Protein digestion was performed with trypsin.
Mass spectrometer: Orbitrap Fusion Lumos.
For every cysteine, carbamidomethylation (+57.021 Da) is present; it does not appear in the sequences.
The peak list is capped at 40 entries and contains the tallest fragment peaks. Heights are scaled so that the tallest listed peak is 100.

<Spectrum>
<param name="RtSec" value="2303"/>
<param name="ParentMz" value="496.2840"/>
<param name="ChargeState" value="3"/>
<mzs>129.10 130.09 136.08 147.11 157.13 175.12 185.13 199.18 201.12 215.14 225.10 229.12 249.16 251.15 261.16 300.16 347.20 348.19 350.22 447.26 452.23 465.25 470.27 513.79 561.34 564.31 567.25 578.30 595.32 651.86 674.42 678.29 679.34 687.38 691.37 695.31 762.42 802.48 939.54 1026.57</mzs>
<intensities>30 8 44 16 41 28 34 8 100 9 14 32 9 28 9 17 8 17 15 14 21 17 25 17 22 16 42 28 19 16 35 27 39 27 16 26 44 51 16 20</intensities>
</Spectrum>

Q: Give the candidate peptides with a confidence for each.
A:
* IALYSHQLTITAR [secure, 99%]

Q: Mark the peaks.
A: 136.08 [imm(Y)], 157.13 [a2], 175.12 [y1], 185.13 [b2], 215.14 [int(LT)], 225.10 [int(SH)], 347.20 [y3], 348.19 [int(ALY)], 470.27 [y8^2], 513.79 [y9^2], 561.34 [y5], 595.32 [y10^2], 651.86 [y11^2], 674.42 [y6], 687.38 [y12^2], 802.48 [y7], 939.54 [y8], 1026.57 [y9]

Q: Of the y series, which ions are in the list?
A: y1, y3, y5, y6, y7, y8, y9, y10, y11 and y12.

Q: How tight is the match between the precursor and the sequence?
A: The calculated m/z comes out at 496.2841, for an error of -0.1 ppm.

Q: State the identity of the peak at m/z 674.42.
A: mz=674.42; ion=y6; description=the last 6 residues (LTITAR), charge 1+

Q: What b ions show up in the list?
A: b2.